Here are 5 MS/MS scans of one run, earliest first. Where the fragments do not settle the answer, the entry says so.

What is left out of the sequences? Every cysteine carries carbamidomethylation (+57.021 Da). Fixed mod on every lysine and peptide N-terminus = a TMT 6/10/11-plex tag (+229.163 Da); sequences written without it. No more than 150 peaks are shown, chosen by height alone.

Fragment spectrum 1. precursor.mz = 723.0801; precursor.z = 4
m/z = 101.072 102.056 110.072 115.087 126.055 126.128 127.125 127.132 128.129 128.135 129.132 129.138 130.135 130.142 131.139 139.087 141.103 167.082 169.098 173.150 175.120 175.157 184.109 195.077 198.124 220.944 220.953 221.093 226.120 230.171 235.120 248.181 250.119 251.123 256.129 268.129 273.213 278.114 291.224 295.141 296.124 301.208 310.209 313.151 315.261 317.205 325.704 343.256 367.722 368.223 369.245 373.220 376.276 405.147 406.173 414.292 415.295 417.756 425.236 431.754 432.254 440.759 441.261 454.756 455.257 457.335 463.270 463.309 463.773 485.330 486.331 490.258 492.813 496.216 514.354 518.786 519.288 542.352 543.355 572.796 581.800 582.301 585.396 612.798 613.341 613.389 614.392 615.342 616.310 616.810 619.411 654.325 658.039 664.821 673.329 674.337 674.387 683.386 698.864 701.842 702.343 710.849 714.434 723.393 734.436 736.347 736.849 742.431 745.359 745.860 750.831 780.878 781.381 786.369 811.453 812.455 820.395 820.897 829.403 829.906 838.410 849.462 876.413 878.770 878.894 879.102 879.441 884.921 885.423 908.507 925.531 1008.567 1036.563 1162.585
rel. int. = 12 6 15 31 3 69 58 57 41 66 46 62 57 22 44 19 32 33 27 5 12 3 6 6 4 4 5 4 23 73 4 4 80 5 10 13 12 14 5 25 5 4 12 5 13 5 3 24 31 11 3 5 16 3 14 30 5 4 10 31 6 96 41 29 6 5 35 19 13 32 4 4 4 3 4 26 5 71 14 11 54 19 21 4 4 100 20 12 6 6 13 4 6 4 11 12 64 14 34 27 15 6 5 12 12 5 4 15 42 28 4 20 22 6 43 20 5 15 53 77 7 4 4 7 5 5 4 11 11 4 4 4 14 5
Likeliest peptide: LAAGAES[Phospho]PQPASGNS[Phospho]PSEDDRSK [90%]; or LAAGAES[Phospho]PQPAS[Phospho]GNSPSEDDRSK [5%]
Positional isomers that this scan does not fully resolve.
Mods: phosphorylation on S7 and phosphorylation on S15; Order taken from the database: S7-S12, G13-S15, P16-E18
Explained peaks (first sequence):
b5	613.39
y14-H3PO4(2+) M+1	829.91
cleaved tag	230.17
b4	542.35
reporter	126.13
reporter	128.14
reporter	129.14
reporter	127.13
reporter	130.14
reporter	127.13
y8(2+)	581.80
y14-H3PO4(2+)	829.40
reporter	129.13
reporter	131.14
b7-H3PO4	811.45
y12-H3PO4(2+)	745.36
reporter	128.13
b3	485.33
y4(2+)	367.72
b2	414.29
y12-H3PO4(2+) M+1	745.86
y11-H3PO4(2+)	701.84
b1	343.26
reporter	130.14
y13-H3PO4(2+) M+1	781.38
a5	585.40
b5 M+1	614.39
b7-H3PO4 M+1	812.46
y13-H3PO4(2+)	780.88
y2	463.31
y8(2+) M+1	582.30
y1	376.28
y11-H3PO4(2+) M+1	702.34
b6	742.43
b4 M+1	543.36
b9-H3PO4	1036.56
a1	315.26
y3	619.41
y3(2+)	310.21
y4	734.44
Q immonium	101.07
y10-H3PO4(2+)	673.33
y8-H2O(2+)	572.80
y4(2+) M+1	368.22
y5(2+)	425.24
int PAS	256.13
y9-H3PO4(2+) M+1	616.81
E immonium	102.06
y9-H3PO4(2+)	616.31
y8	1162.59
int PASG	313.15
b2 M+1	415.30
a3	457.34
a6	714.43
y11(2+)	750.83
y5	849.46
b8-H3PO4	908.51
b3 M+1	486.33
a4	514.35

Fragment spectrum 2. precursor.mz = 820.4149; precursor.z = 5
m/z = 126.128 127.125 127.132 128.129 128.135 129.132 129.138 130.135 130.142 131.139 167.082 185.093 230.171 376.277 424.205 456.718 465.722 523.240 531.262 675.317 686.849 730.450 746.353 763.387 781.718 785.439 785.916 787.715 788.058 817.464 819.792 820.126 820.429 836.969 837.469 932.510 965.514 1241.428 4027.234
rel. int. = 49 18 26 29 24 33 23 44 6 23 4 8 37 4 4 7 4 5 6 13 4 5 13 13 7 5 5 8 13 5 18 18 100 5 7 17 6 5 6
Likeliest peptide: EGDGSATT[Phospho]DAAPATSPKAEEPSKAGDAPSEEK [45%]; or EGDGSATTDAAPATS[Phospho]PKAEEPSKAGDAPSEEK [5%]; or EGDGSAT[Phospho]TDAAPATSPKAEEPSKAGDAPSEEK [5%]; or anything else [45%]
Positional isomers that this scan does not fully resolve.
Explained peaks (first sequence):
reporter	126.13
reporter	130.14
cleaved tag	230.17
reporter	129.13
reporter	128.13
reporter	127.13
reporter	128.14
reporter	131.14
reporter	129.14
reporter	127.13
b6	746.35
b5	675.32
y12(2+)	837.47
reporter	130.14
b3	531.26
int PSKAGD	785.44
y1	376.28

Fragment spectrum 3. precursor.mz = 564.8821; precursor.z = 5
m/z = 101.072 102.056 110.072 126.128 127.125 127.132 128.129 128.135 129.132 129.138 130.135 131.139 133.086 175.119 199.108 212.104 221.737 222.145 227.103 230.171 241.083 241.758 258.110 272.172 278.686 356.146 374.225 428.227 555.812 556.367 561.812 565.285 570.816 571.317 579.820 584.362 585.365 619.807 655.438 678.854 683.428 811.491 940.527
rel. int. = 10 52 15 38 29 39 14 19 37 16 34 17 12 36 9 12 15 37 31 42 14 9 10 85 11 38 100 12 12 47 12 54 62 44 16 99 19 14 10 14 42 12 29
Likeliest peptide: GSPIVQEPEEASEPKEESS[Phospho]PR [75%]; or GSPIVQEPEEASEPKEES[Phospho]SPR [25%]
Positional isomers that this scan does not fully resolve.
Explained peaks (first sequence):
b2	374.23
b4	584.36
y2	272.17
y8-H3PO4(2+)	570.82
E immonium	102.06
a4	556.37
y8-H3PO4(2+) M+1	571.32
cleaved tag	230.17
b5	683.43
reporter	127.13
reporter	126.13
int EPE	356.15
reporter	129.13
y1	175.12
reporter	130.14
int EP	227.10
b7	940.53
reporter	127.13
reporter	128.14
b4 M+1	585.37
reporter	131.14
reporter	129.14
y8(2+)	619.81
reporter	128.13
y10-H3PO4(2+)	678.85
b6	811.49
y4-H3PO4	428.23
a5	655.44
int QE	258.11
Q immonium	101.07
int EP-CO	199.11

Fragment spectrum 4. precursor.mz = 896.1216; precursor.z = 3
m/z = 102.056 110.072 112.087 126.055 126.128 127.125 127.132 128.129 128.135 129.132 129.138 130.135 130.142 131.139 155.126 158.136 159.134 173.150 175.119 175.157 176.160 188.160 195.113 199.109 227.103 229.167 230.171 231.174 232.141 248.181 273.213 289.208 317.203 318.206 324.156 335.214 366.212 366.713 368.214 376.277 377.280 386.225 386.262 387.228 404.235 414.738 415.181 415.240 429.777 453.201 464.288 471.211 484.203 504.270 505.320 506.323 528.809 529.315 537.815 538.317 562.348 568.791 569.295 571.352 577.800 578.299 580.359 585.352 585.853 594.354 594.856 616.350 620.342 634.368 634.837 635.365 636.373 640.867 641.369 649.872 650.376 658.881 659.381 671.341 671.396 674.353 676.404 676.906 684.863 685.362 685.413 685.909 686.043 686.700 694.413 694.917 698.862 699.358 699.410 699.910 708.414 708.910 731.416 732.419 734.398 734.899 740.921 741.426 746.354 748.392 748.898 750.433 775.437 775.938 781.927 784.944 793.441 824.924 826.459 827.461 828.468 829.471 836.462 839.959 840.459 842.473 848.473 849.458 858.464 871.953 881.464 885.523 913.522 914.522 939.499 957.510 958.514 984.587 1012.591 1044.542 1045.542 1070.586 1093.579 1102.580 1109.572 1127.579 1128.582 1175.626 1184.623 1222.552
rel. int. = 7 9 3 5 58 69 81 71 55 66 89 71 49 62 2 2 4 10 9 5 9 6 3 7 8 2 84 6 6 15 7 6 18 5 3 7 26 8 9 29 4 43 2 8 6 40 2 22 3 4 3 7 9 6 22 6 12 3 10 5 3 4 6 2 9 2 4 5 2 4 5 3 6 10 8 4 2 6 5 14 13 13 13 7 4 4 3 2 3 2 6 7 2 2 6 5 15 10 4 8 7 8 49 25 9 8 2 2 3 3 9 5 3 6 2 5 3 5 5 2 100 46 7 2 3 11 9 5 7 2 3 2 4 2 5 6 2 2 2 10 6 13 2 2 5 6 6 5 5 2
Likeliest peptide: SSPKS[Phospho]EIEVM[Oxidation]SEPPEEK [75%]; or SS[Phospho]PKSEIEVM[Oxidation]SEPPEEK [20%]
Positional isomers that this scan does not fully resolve.
Explained peaks (first sequence):
y5	828.47
reporter	129.14
cleaved tag	230.17
reporter	127.13
reporter	130.14
reporter	128.13
reporter	127.13
reporter	129.13
reporter	131.14
reporter	126.13
reporter	128.14
reporter	130.14
y4	731.42
y5 M+1	829.47
b2-H2O	386.23
y5(2+)	414.74
y1	376.28
y4(2+)	366.21
y4 M+1	732.42
y2	505.32
y5(2+) M+1	415.24
b1	317.20
b8(2+)	698.86
b8-H3PO4(2+)	649.87
b8-H3PO4(2+) M+1	650.38
b6-H3PO4(2+)	528.81
b8(2+) M+1	699.36
y3	634.37
y7	1044.54
b6(2+)	577.80
y4(2+) M+1	366.71
int EP	227.10
b2-H2O M+1	387.23
E immonium	102.06
int EP-CO	199.11
y7 M+1	1045.54
y8-CH4SO	1127.58
y6	957.51
cleaved tag M+1	231.17
y8-CH4SO M+1	1128.58
a1	289.21
y2 M+1	506.32
b6-H2O(2+) M+1	569.30
b5-H2O(2+)	504.27
b2	404.24
b1 M+1	318.21
y6-H2O	939.50
b7-H3PO4(2+)	585.35
y1 M+1	377.28
b6-H2O(2+)	568.79
int EPPE	453.20
b9-H3PO4(2+)	699.41
b9(2+)	748.39
b5-H3PO4(2+)	464.29
int EPP	324.16
y3-H2O	616.35
b4(2+)	429.78
b6-H3PO4(2+) M+1	529.32
int PP	195.11
b7-H3PO4(2+) M+1	585.85
b6(2+) M+1	578.30
y6 M+1	958.51

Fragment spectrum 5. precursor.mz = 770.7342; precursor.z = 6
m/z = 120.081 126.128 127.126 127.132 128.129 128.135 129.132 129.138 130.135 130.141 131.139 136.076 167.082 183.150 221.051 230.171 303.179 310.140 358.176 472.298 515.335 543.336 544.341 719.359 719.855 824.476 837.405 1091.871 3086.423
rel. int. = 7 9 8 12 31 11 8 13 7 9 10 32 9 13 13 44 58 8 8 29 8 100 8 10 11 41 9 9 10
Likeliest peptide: LEAPPSPSLGSGLGSKPLPPYPTEPSS[Phospho]PERSPPSPATDQR [25%]; or LEAPPSPS[Phospho]LGSGLGSKPLPPYPTEPSSPERSPPSPATDQR [5%]; or LEAPPSPSLGSGLGSKPLPPY[Phospho]PTEPSSPERSPPSPATDQR [5%]; or anything else [65%]
Positional isomers that this scan does not fully resolve.
Explained peaks (first sequence):
b3	543.34
y2	303.18
cleaved tag	230.17
b6	824.48
Y immonium	136.08
reporter	128.13
b2	472.30
reporter	129.14
reporter	127.13
reporter	128.14
y13(2+) M+1	719.86
reporter	131.14
y13(2+)	719.36
reporter	130.14
reporter	126.13
reporter	127.13
int PPY	358.18
reporter	129.13
a3	515.34
b3 M+1	544.34
reporter	130.14

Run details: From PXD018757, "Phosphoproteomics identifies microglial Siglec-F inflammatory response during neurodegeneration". The analysed material came from Mus musculus. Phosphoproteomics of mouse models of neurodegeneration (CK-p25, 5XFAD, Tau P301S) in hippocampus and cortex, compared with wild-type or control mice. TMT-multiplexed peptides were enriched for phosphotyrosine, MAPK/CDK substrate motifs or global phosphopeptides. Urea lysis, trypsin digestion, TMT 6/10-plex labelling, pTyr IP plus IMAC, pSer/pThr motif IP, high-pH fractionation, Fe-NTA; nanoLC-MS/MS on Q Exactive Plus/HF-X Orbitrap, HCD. Sample conditions: method: TMT labelled, phosphopeptide enrichment, LC-MS/MS. Protease for the digest: trypsin. Dissociation method: HCD.